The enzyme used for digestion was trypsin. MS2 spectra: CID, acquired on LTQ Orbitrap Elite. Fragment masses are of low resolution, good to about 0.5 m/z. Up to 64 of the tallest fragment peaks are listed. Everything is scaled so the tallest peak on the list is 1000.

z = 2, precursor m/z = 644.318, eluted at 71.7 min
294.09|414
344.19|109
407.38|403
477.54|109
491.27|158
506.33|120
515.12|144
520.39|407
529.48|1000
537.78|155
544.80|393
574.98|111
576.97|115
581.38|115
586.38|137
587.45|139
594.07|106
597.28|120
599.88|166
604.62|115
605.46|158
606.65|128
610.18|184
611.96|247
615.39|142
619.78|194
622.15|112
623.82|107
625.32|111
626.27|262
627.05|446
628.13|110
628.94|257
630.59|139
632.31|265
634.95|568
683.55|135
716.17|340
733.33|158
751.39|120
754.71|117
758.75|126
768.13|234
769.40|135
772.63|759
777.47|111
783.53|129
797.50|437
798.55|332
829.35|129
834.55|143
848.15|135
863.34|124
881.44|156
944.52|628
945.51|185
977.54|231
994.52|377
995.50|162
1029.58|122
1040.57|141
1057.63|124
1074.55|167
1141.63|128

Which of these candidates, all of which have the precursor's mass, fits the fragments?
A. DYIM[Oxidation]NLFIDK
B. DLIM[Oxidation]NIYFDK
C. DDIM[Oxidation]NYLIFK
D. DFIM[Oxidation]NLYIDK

C, peptide DDIM[Oxidation]NYLIFK. How many b and y ions match? 3 for A, 3 for B, 16 for C and 2 for D.

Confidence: very strong
Labelled peaks: {"y2": 294.09, "y3": 407.38, "y4": 520.39, "y5": 683.55, "y6": 797.50, "y7": 944.52, "y8": 1057.63, "y8++": 529.48, "b3": 344.19, "b4": 491.27, "b7": 881.44, "b8": 994.52, "b9": 1141.63, "y8-NH3": 1040.57, "b6-NH3": 751.39, "b7-H2O": 863.34, "b8-NH3": 977.54, "p-H2O++": 634.95, "y7 13C": 945.51, "b8 13C": 995.50}